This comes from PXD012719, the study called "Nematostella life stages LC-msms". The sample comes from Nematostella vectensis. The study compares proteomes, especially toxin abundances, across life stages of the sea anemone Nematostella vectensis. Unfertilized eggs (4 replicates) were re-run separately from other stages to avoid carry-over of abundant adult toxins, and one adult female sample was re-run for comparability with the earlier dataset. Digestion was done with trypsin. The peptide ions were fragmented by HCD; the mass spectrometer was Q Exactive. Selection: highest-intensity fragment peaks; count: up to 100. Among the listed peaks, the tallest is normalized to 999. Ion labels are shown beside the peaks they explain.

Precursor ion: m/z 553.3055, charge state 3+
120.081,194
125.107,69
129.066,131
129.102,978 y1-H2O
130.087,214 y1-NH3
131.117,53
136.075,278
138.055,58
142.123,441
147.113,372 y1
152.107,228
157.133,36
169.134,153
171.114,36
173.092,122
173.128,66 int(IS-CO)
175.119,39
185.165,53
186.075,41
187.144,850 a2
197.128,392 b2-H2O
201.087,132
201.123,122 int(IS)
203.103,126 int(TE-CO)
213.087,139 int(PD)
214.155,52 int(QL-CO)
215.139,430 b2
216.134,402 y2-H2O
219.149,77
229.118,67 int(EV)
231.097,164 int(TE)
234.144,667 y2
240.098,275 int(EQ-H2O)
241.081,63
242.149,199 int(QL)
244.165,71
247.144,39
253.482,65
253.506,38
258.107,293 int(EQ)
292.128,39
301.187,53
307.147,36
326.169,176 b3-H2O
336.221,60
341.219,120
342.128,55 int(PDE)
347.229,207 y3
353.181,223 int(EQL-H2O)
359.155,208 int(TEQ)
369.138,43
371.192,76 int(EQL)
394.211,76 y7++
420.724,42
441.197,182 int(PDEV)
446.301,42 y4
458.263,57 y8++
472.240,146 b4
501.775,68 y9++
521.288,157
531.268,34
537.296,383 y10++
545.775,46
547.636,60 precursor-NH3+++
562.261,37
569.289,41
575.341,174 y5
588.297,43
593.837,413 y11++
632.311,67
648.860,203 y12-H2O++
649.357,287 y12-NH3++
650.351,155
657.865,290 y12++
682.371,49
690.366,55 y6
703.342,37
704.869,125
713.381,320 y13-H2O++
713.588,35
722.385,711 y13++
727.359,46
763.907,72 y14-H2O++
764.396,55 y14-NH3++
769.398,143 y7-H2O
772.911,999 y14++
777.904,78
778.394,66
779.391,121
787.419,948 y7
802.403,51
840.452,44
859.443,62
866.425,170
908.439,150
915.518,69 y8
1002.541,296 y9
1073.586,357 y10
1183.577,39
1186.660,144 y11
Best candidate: LTEQLASKPDEVISK
Confidence: 99%
Formula: C72H124N18O26; Mass error: +0.8 ppm; Matched intensity: 75%; Bonds covered: 14 of 14; Observed mass: 1656.895 Da; Stretches of unproven order: none